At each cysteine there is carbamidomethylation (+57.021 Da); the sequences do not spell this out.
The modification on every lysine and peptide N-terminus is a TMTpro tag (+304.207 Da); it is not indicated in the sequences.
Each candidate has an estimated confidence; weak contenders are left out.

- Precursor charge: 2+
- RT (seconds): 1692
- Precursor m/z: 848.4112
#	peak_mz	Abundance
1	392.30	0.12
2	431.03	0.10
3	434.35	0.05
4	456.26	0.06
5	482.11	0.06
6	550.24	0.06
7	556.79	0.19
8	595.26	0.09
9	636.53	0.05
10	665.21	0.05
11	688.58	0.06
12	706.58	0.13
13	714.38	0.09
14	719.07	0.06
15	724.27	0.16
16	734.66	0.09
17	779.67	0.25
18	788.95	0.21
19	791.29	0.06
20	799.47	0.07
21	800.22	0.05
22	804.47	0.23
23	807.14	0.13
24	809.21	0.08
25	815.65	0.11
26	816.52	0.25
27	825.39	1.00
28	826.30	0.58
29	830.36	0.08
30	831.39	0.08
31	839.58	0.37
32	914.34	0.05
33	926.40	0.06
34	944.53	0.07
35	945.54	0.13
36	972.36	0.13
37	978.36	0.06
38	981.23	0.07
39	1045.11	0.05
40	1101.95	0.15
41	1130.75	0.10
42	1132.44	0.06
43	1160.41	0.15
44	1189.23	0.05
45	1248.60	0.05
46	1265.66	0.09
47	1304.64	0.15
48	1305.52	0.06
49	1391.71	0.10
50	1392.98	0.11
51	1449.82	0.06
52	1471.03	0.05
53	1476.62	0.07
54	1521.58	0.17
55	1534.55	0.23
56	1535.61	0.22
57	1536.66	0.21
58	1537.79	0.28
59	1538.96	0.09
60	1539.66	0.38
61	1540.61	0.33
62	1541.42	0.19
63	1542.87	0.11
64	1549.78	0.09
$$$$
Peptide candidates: {"SGSS[+27.9949]SAYTGYVER": "outside chance", "SGS[+27.9949]SSAYTGYVER": "outside chance", "SGSSS[+27.9949]AYTGYVER": "outside chance"}
Positional isomers that this scan does not fully resolve.
Identified fragments for the first candidate: 839.58 = p-H2O²⁺; 1521.58 = b12; 724.27 = y6; 1304.64 = y12; 1160.41 = y10; 972.36 = b7; 392.30 = b1; 431.03 = b2-H2O; 809.21 = b6; 1305.52 = y12 isotope; 791.29 = b6-H2O

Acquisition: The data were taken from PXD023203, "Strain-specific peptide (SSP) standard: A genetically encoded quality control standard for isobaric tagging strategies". Source organism: Mus musculus. Mouse liver proteins digested with trypsin, peptides labelled with TMTpro 16-plex, pooled 1:1 across channels, C18 SPE; Orbitrap Eclipse LC-MS with hrMS2, SPS-MS3 or RTS-MS3 acquisition, with or without FAIMS. Experimental condition: material: liver; mixed channels: liver from 8 mouse strains (129S1/SvImJ, A/J, C57BL/6J, CAST/EiJ, NOD/ShiLtJ, NZO/HlLtJ, PWK/PhJ, WSB/EiJ). Cleavage enzyme: trypsin. Instrument: Orbitrap Eclipse; fragmentation: CID. Expect fragment mass errors of up to 0.5 m/z.